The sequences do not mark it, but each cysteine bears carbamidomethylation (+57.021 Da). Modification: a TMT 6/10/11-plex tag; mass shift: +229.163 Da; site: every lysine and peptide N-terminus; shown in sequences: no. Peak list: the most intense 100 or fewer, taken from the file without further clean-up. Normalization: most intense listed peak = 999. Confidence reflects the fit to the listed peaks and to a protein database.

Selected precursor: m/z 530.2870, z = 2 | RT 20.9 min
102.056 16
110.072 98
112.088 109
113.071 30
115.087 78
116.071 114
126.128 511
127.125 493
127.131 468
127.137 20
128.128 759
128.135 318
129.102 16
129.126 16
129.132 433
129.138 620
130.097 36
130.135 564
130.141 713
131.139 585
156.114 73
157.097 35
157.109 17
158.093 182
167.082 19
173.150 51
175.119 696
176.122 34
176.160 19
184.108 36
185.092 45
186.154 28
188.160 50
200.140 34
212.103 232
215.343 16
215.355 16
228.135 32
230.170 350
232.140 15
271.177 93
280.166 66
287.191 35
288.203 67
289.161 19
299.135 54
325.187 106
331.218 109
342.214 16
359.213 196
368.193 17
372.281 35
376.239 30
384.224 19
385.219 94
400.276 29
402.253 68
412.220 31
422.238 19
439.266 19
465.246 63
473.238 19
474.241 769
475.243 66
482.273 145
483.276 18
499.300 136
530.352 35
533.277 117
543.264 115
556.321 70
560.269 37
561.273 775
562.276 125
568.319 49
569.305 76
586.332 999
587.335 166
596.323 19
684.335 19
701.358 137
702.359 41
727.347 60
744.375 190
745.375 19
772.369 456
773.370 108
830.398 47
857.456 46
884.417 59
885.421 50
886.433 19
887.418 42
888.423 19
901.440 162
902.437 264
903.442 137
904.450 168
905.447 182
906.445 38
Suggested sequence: EDSPNLR
Estimated confidence: 99%
Could also be: none close
Modifications: only the fixed ones | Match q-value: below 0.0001 | Taxon: Mus musculus | Residues the ladder does not order: P4-N5
Fragment ions: 102.056 imm. E | 112.088 imm. R-NH3 | 126.128 tag reporter | 127.125 tag reporter | 127.131 tag reporter | 127.137 tag reporter | 128.128 tag reporter | 128.135 tag reporter | 129.126 tag reporter | 129.132 tag reporter | 129.138 tag reporter | 130.135 tag reporter | 130.141 tag reporter | 131.139 tag reporter | 157.097 internal SP-CO | 157.109 y1-H2O | 158.093 y1-NH3 | 167.082 internal SP-H2O | 175.119 y1 | 176.122 y1 iso1 | 184.108 internal PN-CO | 185.092 internal SP | 200.140 internal NL-CO | 212.103 internal PN | 228.135 internal NL | 230.170 intact tag | 271.177 y2-NH3 | 288.203 y2 | 299.135 internal SPN | 325.187 internal PNL | 331.218 a1 | 359.213 b1 | 385.219 y3-NH3 | 412.220 internal SPNL | 474.241 b2 | 475.243 b2 iso1 | 482.273 y4-NH3 | 483.276 y4-NH3 iso1 | 499.300 y4 | 533.277 a3 | 543.264 b3-H2O | 561.273 b3 | 562.276 b3 iso1 | 568.319 y5-H2O | 569.305 y5-NH3 | 586.332 y5 | 587.335 y5 iso1 | 684.335 y6-NH3 | 701.358 y6 | 702.359 y6 iso1 | 744.375 a5 | 745.375 a5 iso1 | 772.369 b5 | 773.370 b5 iso1

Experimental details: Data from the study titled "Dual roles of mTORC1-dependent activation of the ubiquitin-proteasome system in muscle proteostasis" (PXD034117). Sample organism: Mus musculus. Sample details: material: skeletal muscle. Peptides were generated by digestion with trypsin. Tandem mass spectra were obtained on Q Exactive HF.